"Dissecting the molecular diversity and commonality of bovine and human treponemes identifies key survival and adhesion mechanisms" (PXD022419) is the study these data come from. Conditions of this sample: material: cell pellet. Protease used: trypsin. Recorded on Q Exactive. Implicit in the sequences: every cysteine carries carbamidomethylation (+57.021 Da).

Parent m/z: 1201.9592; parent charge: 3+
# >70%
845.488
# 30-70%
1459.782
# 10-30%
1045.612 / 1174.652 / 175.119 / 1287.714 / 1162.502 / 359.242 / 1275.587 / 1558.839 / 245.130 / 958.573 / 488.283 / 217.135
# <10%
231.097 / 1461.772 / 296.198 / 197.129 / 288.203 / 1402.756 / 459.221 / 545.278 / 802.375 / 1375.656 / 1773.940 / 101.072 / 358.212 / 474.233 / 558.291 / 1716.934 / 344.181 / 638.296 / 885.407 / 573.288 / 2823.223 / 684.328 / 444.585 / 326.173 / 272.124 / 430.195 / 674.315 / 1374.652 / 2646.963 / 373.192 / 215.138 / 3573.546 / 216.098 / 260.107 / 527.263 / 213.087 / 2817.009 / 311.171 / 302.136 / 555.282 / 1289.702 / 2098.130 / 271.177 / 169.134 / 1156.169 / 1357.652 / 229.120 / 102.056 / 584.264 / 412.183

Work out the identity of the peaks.
y1 +R: 175.119
y2 +I: 288.203
y3 +A: 359.242
y4 +E: 488.283
y7 +PFI: 845.488
y8 +L: 958.573
y9 +S: 1045.612
y10 +E: 1174.652
y11 +I: 1287.714
y12 +D: 1402.756
y13 +G: 1459.782
y14 +V: 1558.839
y16 +GT: 1716.934
y17 +G: 1773.940
b2 +IM: 245.130
b3 +Q: 373.192
b4 +T: 474.233
b5 +A: 545.278
b6 +E: 674.315
b7 +Q: 802.375
b11: 1162.502
b12 +I: 1275.587
b13 +V: 1374.652
y2-17: 271.177
b5-18: 527.263
b8-18: 885.407
b13-17: 1357.652
a2: 217.135
internal IT-18: 197.129
internal TE-18: 213.087
internal IT: 215.138
internal GGT: 216.098
internal DI: 229.120
internal TE: 231.097
internal MQ: 260.107
internal VGD: 272.124
internal TAE: 302.136
internal ITE-18: 326.173
internal ITE: 344.181
internal LPF: 358.212
internal QTAE: 430.195
internal PFIEA: 558.291
Imm-Q: 101.072
Imm-E: 102.056
b13 iso1: 1375.656

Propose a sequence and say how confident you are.
IMQTAEQTGSDIVITEIGGTVGDIESLPFIEAIR (99%)